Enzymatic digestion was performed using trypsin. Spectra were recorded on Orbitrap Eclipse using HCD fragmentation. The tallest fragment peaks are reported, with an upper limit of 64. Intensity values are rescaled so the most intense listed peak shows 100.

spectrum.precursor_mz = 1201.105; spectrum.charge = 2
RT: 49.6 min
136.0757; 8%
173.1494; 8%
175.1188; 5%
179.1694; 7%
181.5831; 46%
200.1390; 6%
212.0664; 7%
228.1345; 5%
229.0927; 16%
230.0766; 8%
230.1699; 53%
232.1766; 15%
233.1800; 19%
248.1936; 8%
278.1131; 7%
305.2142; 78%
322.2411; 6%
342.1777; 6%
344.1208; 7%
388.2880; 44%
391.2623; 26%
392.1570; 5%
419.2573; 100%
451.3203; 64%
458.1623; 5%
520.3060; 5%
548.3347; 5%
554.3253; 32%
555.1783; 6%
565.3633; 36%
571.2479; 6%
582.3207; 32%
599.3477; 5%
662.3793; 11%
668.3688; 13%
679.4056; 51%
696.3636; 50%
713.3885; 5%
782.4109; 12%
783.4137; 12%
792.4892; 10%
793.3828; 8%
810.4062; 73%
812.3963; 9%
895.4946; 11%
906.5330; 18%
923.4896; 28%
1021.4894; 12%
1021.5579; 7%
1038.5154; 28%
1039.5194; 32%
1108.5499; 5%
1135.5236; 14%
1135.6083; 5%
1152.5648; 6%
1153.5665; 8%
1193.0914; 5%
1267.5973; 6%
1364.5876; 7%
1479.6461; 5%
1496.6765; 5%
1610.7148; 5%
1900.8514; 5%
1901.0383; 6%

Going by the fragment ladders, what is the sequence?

Taking the precursor at m/z 1201.105 with its charge of 2+, we get a neutral mass of 2400.195 Da.

y series from the C-terminal end, starting value H2O + H+ (19.018):
y1 451.3203: +432.3025 = K(+304.21)
y2 565.3633: +114.0430 = N
y3 679.4056: +114.0423 = N
y4 792.4892: +113.0836 = L/I
y5 906.5330: +114.0438 = N
y6 1021.5579: +115.0249 = D
y7 1135.6083: +114.0504 = N
From the last y ion to the intact peptide (MH+): 1265.59 = residues not identified by this step

b series, N-terminal end first, starting from the mass of a proton (1.007):
b1 419.2573: +418.2500 = N with the terminal +304.21
b2 582.3207: +163.0634 = Y
b3 696.3636: +114.0429 = N
b4 810.4062: +114.0426 = N
b5 923.4896: +113.0834 = L/I
b6 1038.5154: +115.0258 = D
b7 1152.5648: +114.0494 = N

Across the two ladders, b 1152.5648 to the complement of y 1135.6083: 114.04 = N

The matching peptide is [+304.2071]-NYNNIDNNNDNINNK[+304.2071]; 2400.192 Da is its calculated mass. These steps cannot tell L from I.

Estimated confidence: secure, 99%
Assigned peaks: 136.0757 = imm Y, 200.1390 = int NI-CO, 228.1345 = int NI, 229.0927 = int NN, 230.0766 = int DN, 278.1131 = int YN, 305.2142 = intact tag, 342.1777 = int NNI, 344.1208 = int DNN, 391.2623 = a1, 392.1570 = int YNN, 419.2573 = b1, 451.3203 = y1, 458.1623 = int DNNN, 548.3347 = y2-NH3, 554.3253 = a2, 565.3633 = y2, 582.3207 = b2, 662.3793 = y3-NH3, 668.3688 = a3, 679.4056 = y3, 696.3636 = b3, 782.4109 = a4, 792.4892 = y4, 793.3828 = b4-NH3, 810.4062 = b4, 895.4946 = a5, 906.5330 = y5, 923.4896 = b5, 1021.4894 = b6-NH3, 1021.5579 = y6, 1038.5154 = b6, 1039.5194 = b6 13C, 1135.5236 = b7-NH3, 1135.6083 = y7, 1152.5648 = b7, 1153.5665 = b7 13C